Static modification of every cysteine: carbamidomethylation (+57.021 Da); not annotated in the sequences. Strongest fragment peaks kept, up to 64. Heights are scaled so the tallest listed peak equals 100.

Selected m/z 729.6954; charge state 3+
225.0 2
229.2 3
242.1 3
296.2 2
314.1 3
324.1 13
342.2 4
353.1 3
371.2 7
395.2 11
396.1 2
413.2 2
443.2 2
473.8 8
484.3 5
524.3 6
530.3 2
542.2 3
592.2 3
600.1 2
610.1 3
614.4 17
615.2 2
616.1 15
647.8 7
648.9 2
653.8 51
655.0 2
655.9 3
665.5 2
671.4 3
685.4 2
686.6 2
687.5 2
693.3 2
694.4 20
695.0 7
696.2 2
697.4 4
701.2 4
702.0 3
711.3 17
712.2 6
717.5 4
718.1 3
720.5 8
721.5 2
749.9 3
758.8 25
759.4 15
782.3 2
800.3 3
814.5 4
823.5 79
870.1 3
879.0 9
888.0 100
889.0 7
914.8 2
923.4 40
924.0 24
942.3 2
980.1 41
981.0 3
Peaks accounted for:
* 888.0 = y15(2+)
* 823.5 = y14(2+)
* 653.8 = y17(3+)
* 980.1 = y17(2+)
* 923.4 = y16(2+)
* 758.8 = y13(2+)
* 694.4 = y12(2+)
* 614.4 = y11(2+)
* 616.1 = y16(3+)
* 324.1 = b3-18
* 395.2 = b4-18 or y6(2+)
* 879.0 = y15-18(2+)
* 524.3 = b5-18
* 342.2 = b3
* 542.2 = b5
* 671.4 = b6
* 229.2 = b2
* 800.3 = b7
* 413.2 = b4
* 530.3 = y9(2+)
Peptide: EVLAEEECPALGTQERLSR - 99%
Calculated monoisotopic mass: 2186.0637 Da; Mass error: +0.3 ppm; Precursor neutral mass: 2186.064 Da; Order taken from the database: E1-V2, P9-A10, L11-R19

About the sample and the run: Sample details: run type: standard; material: synthetic tryptic peptide pool. Spectra from Orbitrap Fusion ETD, fragmentation method CID. Fragment tolerance: 0.5 m/z. Origin: chemical peptide synthesis.